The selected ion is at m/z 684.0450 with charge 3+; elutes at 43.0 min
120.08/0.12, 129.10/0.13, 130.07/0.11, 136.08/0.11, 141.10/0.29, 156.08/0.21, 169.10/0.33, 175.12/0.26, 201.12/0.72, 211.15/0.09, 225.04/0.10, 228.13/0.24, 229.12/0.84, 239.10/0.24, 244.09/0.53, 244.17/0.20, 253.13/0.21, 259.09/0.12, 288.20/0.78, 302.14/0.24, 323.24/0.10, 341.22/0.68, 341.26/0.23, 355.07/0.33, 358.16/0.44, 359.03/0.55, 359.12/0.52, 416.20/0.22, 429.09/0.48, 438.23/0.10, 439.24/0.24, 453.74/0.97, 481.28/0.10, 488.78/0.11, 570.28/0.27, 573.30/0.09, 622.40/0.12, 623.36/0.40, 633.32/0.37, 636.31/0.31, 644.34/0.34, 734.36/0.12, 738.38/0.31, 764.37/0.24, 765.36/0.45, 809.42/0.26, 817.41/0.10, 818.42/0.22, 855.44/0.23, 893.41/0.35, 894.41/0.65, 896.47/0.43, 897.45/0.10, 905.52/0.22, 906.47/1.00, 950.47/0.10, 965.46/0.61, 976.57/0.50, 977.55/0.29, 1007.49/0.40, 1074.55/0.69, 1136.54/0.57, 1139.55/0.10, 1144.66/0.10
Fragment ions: y9 = 906.47, y9++ = 453.74, y11 = 1074.55, y3 = 341.22, int. ADG = 244.09, b9 = 976.57, y6 = 623.36, y7 = 738.38, int. PPSPWA = 636.31, y8 = 809.42, b3 = 341.26, b8 = 905.52, y2 = 244.17, y1-H2O = 129.10, b6 = 622.40, b9++ = 488.78, b11 = 1144.66, b3-H2O = 323.24, b2-NH3 = 211.15, y12++ = 573.30
Candidate: KVLPPSPWAPAPADGPQPPK 99%
Mods: none | Calculated monoisotopic mass: 2049.1047 Da | Backbone bonds with an ion: 10 of 19 | Organism: Homo sapiens | Neutral mass: 2049.113 Da | Residues the ladder does not order: K1-L3, P4-S6, P7-W8, P10-A11, G15-Q17, P19-K20

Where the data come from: The sample comes from Homo sapiens. Fragmentation = HCD.